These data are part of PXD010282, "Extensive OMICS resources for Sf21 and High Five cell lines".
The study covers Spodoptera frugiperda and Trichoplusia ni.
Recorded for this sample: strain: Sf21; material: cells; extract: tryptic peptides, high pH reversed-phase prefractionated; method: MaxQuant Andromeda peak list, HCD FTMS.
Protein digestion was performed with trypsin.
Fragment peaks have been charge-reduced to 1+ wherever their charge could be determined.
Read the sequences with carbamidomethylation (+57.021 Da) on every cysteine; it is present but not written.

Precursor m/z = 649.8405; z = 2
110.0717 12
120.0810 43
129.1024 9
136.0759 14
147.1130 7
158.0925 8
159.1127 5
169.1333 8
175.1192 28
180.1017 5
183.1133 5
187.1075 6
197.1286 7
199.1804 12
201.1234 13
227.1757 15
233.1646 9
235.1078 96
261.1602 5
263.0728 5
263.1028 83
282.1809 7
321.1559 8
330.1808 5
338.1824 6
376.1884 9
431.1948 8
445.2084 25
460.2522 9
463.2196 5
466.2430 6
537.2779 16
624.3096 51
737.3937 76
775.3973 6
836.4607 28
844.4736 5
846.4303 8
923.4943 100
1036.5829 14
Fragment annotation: 175.1192 (y1), 338.1824 (y2), 466.2430 (y3), 537.2779 (y4), 624.3096 (y5), 737.3937 (y6), 836.4607 (y7), 923.4943 (y8), 1036.5829 (y9), 263.1028 (b2), 376.1884 (b3), 463.2196 (b4), 158.0925 (y1-NH3), 321.1559 (y2-NH3), 445.2084 (b4-H2O), 235.1078 (a2), 159.1127 (int. SV-CO), 183.1133 (int. IS-H2O), 187.1075 (int. SV), 201.1234 (int. IS), 233.1646 (int. FI-CO), 261.1602 (int. FI), 120.0810 (imm F), 136.0759 (imm Y)
ID: DFISVLSAQYR, probability 0.99
Modified residues: none; Molecular formula: C59H91N15O18; Theoretical neutral mass: 1297.6667 Da; Precursor error: -0.2 ppm; Bond coverage: 9 of 10; Measured neutral mass: 1297.666 Da; Residues whose order the peaks leave open: D1-F2